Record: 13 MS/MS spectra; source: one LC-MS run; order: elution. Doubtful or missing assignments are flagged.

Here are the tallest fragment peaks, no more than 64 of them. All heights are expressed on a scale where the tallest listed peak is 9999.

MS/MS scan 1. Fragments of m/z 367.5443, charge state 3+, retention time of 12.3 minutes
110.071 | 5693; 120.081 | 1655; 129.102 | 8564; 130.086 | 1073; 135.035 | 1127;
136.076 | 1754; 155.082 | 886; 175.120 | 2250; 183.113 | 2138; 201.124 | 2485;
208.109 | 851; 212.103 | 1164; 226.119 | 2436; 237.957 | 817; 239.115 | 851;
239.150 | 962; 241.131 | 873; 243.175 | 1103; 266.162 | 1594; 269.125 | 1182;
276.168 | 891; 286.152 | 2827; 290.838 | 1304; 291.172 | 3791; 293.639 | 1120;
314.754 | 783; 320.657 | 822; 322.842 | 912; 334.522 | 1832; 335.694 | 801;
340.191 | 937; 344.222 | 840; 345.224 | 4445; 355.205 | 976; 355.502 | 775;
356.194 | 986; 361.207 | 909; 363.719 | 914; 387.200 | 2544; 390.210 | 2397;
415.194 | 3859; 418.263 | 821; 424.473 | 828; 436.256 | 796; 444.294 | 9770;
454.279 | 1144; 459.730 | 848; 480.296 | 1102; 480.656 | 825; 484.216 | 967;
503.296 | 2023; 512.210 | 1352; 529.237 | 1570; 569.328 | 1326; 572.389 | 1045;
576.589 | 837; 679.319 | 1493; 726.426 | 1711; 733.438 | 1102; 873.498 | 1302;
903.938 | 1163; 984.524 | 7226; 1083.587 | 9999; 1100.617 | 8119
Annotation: b2-NH3 = 269.125 | b2 = 286.152 | b5-NH3^2 = 320.657 | y3 = 345.224 | a3 = 387.200 | b3 = 415.194 | y4 = 444.294 | b4-NH3 = 512.210 | b4 = 529.237 | y5 = 572.389 | precursor = 1100.617
Best hit: REENKVRAV (prob. 99%)
Precursor mass error: +1.1 ppm; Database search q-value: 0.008; Protein's organism: Homo sapiens; Measured neutral mass: 1099.611 Da; Residues whose order the peaks leave open: R1-E2, R7-V9

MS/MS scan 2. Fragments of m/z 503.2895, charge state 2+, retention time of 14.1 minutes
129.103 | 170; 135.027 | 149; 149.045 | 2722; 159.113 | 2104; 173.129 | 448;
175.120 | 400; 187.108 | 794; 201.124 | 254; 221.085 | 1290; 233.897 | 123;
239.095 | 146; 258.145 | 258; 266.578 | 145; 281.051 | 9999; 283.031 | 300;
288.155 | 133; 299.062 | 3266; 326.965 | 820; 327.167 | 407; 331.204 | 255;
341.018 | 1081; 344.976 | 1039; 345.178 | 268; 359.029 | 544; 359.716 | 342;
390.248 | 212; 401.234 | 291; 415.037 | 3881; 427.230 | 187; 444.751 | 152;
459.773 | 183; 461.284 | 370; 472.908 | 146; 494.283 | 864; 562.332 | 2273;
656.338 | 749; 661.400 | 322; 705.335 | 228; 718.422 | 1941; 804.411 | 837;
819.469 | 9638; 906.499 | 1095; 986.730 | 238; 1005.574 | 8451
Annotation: a2 = 159.113 | y1 = 175.120 | b2 = 187.108 | internal VTG = 258.145 | b3 = 288.155 | b4-H2O = 327.167 | y6^2 = 331.204 | b4 = 345.178 | y7^2 = 359.716 | y3 = 390.248 | y8-H2O^2 = 401.234 | y9^2 = 459.773 | y4 = 461.284 | precursor-H2O^2 = 494.283 | y5 = 562.332 | y6 = 661.400 | y7 = 718.422 | y8 = 819.469 | precursor = 1005.574
Best hit: SVTGVTASKR (prob. 99%)
Precursor mass error: +3.0 ppm; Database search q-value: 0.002; Protein's organism: Homo sapiens; Measured neutral mass: 1004.564 Da; Residues whose order the peaks leave open: S8-K9

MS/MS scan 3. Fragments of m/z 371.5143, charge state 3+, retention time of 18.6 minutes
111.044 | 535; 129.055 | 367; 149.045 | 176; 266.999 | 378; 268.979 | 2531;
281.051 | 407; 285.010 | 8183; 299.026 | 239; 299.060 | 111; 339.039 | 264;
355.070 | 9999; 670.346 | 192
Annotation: y5 = 670.346
Best hit: AENQHQVRM (prob. 60%)
Measured neutral mass: 1111.521 Da

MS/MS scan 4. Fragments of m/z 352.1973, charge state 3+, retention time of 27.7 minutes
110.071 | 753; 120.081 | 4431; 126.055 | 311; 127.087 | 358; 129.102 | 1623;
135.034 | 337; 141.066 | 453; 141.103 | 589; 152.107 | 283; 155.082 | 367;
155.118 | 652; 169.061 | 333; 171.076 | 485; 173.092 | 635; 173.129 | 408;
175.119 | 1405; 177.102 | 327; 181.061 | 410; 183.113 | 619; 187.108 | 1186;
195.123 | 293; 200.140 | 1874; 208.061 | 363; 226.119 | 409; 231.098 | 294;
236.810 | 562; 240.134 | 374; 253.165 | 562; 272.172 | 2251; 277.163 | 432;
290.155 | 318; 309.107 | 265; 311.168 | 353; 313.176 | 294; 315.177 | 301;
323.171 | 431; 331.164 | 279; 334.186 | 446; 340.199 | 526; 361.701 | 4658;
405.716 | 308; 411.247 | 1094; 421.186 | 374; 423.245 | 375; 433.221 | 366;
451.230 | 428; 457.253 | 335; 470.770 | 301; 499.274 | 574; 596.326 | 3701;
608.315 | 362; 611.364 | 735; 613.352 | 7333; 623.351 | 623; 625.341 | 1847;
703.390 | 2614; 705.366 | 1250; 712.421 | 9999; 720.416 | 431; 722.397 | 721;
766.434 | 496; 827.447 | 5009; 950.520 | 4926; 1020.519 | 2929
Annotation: y1 = 175.119 | a2 = 200.140 | y7-NH3^2 = 405.716 | y8^2 = 470.770 | y4-NH3 = 499.274 | y5-NH3 = 596.326 | y5 = 613.352 | y6 = 712.421 | y7 = 827.447
Best hit: NIDVPNRAR (prob. 99%)
Precursor mass error: +2.0 ppm; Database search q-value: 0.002; Protein's organism: Homo sapiens; Measured neutral mass: 1053.570 Da; Residues whose order the peaks leave open: P5-A8

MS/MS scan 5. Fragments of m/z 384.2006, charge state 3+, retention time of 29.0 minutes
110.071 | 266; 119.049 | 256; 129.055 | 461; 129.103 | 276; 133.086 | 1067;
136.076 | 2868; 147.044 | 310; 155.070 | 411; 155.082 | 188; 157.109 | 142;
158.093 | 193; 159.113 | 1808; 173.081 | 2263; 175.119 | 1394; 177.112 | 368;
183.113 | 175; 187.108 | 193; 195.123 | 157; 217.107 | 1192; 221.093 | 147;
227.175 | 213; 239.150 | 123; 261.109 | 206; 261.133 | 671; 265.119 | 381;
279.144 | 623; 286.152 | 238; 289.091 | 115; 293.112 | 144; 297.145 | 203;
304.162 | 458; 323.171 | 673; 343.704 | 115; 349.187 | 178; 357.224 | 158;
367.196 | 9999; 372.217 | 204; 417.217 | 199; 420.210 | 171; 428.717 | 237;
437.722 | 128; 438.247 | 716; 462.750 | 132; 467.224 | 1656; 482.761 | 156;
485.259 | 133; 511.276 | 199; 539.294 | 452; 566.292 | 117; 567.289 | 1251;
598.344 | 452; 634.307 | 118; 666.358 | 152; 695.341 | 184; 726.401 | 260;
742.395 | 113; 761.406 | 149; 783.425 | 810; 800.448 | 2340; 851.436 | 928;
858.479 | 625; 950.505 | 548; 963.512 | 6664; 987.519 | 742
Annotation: immonium Y = 136.076 | y1-H2O = 157.109 | y1-NH3 = 158.093 | y1 = 175.119 | y2-H2O = 286.152 | y2 = 304.162 | y6-H2O^2 = 417.217 | b4-H2O = 438.247 | y3 = 467.224 | y8^2 = 511.276 | y4 = 566.292 | b5-H2O = 567.289 | b6-H2O = 666.358 | y5 = 695.341 | y6 = 851.436 | y7 = 950.505
Best hit: EAVREVYER (prob. 99%)
Precursor mass error: +1.9 ppm; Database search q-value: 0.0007; Protein's organism: Homo sapiens; Measured neutral mass: 1149.580 Da; Residues whose order the peaks leave open: none

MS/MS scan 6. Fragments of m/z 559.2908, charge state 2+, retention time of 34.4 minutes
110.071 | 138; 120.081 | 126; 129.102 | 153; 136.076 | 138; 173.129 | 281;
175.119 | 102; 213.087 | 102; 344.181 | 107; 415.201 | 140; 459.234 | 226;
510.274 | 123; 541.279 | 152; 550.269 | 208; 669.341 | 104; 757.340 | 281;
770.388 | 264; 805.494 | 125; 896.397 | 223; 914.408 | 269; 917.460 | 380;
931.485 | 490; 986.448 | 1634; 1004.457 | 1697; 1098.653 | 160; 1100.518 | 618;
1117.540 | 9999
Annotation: immonium H = 110.071 | immonium F = 120.081 | a2 = 173.129 | y1 = 175.119 | y7^2 = 459.234 | y4 = 541.279 | y5 = 669.341 | y6 = 770.388 | y7 = 917.460
Best hit: SLFTQTHQR (prob. 90%)
Precursor mass error: -0.5 ppm; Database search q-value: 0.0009; Protein's organism: Homo sapiens; Measured neutral mass: 1116.567 Da; Residues whose order the peaks leave open: S1-L2, T6-Q8

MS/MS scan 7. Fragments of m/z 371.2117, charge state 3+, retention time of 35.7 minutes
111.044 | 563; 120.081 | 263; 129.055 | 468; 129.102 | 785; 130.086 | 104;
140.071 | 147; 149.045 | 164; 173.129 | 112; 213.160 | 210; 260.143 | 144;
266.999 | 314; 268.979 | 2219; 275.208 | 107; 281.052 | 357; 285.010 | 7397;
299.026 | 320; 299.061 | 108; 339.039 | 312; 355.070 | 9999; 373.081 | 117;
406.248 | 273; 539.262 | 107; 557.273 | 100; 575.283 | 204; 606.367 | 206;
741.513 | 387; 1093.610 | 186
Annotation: immonium F = 120.081 | y1-H2O = 129.102 | y1-NH3 = 130.086 | y2 = 275.208 | y3 = 406.248 | b5-H2O = 575.283 | y5 = 606.367
Best hit: ETFKSIMKK (prob. 90%)
Precursor mass error: +2.3 ppm; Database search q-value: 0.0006; Protein's organism: Homo sapiens; Measured neutral mass: 1110.613 Da; Residues whose order the peaks leave open: E1-K4, S5-I6

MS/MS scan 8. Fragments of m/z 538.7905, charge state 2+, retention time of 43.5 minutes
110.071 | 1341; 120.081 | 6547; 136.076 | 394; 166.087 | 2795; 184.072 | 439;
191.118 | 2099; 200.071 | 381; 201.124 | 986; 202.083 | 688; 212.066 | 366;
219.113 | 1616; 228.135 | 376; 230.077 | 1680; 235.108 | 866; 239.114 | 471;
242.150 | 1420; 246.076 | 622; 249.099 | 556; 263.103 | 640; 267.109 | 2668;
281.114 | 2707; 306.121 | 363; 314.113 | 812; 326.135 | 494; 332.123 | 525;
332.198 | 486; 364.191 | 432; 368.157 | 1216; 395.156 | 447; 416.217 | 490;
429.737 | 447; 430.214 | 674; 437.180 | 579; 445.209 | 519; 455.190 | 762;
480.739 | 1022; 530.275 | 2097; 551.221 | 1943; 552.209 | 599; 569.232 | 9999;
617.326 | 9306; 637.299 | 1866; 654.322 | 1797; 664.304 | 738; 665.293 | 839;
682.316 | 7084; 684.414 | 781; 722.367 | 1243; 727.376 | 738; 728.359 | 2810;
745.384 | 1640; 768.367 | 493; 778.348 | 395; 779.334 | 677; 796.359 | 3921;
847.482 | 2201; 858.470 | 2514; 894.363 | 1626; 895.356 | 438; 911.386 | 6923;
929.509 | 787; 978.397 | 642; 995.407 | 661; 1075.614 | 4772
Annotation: immonium F = 120.081 | a2 = 191.118 | b2 = 219.113 | b3 = 332.198 | y7-H2O^2 = 364.191 | y8^2 = 429.737 | precursor-NH3^2 = 530.275 | y6 = 617.326 | b6-NH3 = 654.322 | y7-H2O = 727.376 | y7-NH3 = 728.359 | y7 = 745.384 | y8 = 858.470 | y9 = 929.509
Best hit: FAIQPNTTGK (prob. 90%)
Precursor mass error: +0.2 ppm; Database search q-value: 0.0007; Measured neutral mass: 1075.566 Da; Residues whose order the peaks leave open: P5-K10
Likely interfering peptide: HETSNINDF/2 at m/z 538.74, with y1 = 166.087 | b2 = 267.109 | y2 = 281.114 | b3 = 368.157 | y3 = 395.156 | b4 = 455.190 | b5 = 569.232 | b6 = 682.316 | b7 = 796.359 | b8 = 911.386

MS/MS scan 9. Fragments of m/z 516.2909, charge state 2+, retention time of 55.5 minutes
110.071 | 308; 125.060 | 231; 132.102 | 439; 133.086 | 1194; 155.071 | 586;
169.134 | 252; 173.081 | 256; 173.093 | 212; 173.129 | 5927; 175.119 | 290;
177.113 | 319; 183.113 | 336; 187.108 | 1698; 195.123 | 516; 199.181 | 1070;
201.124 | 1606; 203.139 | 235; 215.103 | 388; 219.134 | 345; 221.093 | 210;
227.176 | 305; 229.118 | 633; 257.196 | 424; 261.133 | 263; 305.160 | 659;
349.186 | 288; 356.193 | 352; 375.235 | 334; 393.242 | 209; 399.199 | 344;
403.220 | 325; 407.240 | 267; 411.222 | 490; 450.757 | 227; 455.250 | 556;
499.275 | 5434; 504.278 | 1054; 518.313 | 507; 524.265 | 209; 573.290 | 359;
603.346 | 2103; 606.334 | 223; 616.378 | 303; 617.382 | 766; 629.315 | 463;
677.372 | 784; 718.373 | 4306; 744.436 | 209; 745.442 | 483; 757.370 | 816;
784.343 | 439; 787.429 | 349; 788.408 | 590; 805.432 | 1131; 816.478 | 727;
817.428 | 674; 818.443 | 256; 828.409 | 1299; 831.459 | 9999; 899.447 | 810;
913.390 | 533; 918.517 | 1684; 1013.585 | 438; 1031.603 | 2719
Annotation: a2 = 173.129 | y1 = 175.119 | b2-H2O = 183.113 | internal DV-CO = 187.108 | b2 = 201.124 | internal DV = 215.103 | internal ID = 229.118 | y3 = 375.235 | b4-H2O = 411.222 | y4 = 504.278 | y5 = 603.346 | y6 = 718.373 | y7 = 831.459
Best hit: TVIDVEVTR (prob. 99%)
Precursor mass error: +1.3 ppm; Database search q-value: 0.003; Protein's organism: Homo sapiens; Measured neutral mass: 1030.567 Da; Residues whose order the peaks leave open: T1-V2, V7-T8
Likely interfering peptide: ILQAHLHSL/2 at m/z 516.30, with y1 = 132.102 | y2 = 219.134 | b2 = 227.176 | y3 = 356.193 | y5 = 606.334 | y6 = 677.372 | y7 = 805.432 | y8 = 918.517

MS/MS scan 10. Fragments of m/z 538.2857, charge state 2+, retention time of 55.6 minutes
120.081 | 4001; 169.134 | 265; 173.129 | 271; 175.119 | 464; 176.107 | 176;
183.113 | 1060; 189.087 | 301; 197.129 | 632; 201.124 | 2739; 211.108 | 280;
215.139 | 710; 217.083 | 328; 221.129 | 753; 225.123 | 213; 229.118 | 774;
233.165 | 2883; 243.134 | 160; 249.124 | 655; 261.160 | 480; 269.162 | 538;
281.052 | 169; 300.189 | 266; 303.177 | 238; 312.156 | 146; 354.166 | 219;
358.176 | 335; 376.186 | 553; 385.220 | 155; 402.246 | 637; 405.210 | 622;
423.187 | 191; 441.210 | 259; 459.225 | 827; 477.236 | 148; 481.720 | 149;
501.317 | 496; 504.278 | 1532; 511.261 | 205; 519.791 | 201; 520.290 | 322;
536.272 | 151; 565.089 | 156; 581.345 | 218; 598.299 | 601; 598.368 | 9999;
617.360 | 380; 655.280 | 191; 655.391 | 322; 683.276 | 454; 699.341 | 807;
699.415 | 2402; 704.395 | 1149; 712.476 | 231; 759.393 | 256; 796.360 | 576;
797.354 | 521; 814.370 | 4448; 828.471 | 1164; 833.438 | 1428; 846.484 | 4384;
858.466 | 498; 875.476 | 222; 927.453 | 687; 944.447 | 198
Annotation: y1 = 175.119 | a2 = 215.139 | b2-H2O = 225.123 | b2 = 243.134 | b3-H2O = 354.166 | y3 = 405.210 | y4 = 504.278 | y5 = 617.360 | y6 = 704.395 | y7 = 833.438
Best hit: ELESIVTER (prob. 90%)
Precursor mass error: +1.1 ppm; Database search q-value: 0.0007; Protein's organism: Homo sapiens; Measured neutral mass: 1074.557 Da; Residues whose order the peaks leave open: E1-L2, T7-E8
Likely interfering peptide: FLDTSNQHL/2 at m/z 537.77, with b2 = 261.160 | y2 = 269.162 | b3 = 376.186 | b4 = 477.236 | y4 = 511.261 | y5 = 598.299 | y6 = 699.341 | y7 = 814.370 | y8 = 927.453

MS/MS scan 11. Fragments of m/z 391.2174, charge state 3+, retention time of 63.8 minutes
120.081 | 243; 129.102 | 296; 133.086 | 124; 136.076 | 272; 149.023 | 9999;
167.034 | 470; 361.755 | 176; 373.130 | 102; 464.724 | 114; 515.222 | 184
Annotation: immonium Y = 136.076
Best hit: KESQYIKYL (prob. 60%)
Measured neutral mass: 1170.630 Da

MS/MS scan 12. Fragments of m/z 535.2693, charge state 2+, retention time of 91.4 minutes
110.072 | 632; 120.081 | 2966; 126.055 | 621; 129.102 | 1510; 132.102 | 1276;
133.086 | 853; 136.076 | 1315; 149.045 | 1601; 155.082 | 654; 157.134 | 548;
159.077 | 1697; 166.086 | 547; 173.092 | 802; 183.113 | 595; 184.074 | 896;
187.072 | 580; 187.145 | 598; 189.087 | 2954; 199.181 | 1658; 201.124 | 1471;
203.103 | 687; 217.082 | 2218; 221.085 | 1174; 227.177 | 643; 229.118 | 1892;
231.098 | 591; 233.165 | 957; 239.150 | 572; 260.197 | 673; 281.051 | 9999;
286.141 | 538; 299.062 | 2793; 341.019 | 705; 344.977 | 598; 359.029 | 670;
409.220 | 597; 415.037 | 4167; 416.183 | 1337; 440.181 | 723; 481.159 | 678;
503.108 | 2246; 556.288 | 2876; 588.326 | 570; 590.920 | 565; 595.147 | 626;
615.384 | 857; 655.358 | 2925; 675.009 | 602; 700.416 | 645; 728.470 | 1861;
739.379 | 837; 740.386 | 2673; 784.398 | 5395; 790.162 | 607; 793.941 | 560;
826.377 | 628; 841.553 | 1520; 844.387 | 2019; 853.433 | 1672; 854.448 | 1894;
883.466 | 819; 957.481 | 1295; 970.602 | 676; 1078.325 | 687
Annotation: immonium F = 120.081 | a2 = 159.077 | b2 = 187.072 | b3 = 286.141 | y3 = 409.220 | y4 = 556.288 | y5 = 655.358 | y6 = 784.398 | y7 = 883.466
Best hit: DAVEVFFSR (prob. 99%)
Precursor mass error: +0.0 ppm; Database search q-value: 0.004; Protein's organism: Homo sapiens; Measured neutral mass: 1068.524 Da; Residues whose order the peaks leave open: D1-A2, F7-R9

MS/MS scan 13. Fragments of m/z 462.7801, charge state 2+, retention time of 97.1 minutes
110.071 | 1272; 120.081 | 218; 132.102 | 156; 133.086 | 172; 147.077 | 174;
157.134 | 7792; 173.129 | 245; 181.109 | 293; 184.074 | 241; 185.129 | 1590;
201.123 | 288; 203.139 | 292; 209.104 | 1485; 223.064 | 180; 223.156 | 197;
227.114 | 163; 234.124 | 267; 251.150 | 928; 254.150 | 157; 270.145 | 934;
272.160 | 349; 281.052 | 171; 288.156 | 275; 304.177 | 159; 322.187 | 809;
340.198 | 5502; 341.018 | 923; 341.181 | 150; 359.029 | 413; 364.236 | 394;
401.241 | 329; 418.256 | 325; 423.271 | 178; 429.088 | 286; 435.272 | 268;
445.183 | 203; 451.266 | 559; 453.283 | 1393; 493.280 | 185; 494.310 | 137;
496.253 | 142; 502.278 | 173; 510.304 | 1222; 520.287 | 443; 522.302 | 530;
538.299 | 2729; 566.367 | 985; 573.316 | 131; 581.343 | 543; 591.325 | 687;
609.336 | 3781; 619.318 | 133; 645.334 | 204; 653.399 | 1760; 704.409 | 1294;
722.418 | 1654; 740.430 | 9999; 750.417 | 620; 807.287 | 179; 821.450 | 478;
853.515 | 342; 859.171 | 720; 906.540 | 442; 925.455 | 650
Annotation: immonium H = 110.071 | y1 = 132.102 | a2 = 157.134 | internal LS-CO = 173.129 | internal HA-CO = 181.109 | b2 = 185.129 | internal LS = 201.123 | y2 = 203.139 | internal HA = 209.104 | internal IH-CO = 223.156 | internal IH = 251.150 | b3-H2O = 254.150 | internal LSS-H2O = 270.145 | b3 = 272.160 | internal LSS = 288.156 | y3-H2O = 322.187 | y3 = 340.198 | b4-H2O = 341.181 | internal LIH = 364.236 | internal LSSL = 401.241 | y8-H2O^2 = 418.256 | y4-H2O = 435.272 | internal SLIH = 451.266 | y4 = 453.283 | y5 = 566.367 | y6 = 653.399 | b7-H2O = 704.409 | b7 = 722.418 | y7 = 740.430 | y8 = 853.515
Best hit: ALSSLIHAL (prob. 99%)
Precursor mass error: +1.8 ppm; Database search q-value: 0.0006; Protein's organism: Homo sapiens; Measured neutral mass: 923.546 Da; Residues whose order the peaks leave open: none

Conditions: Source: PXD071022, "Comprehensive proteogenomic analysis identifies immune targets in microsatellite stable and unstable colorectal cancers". In terms of species, the sample is from Homo sapiens. Experimental condition: material: primary tumor tissue (colon); clinical group: colorectal adenocarcinoma; extract: HLA class I peptides (W6/32 immunoprecipitation). Keep in mind that nobody digested this sample with a protease before measuring it. MS instrument: Orbitrap Ascend.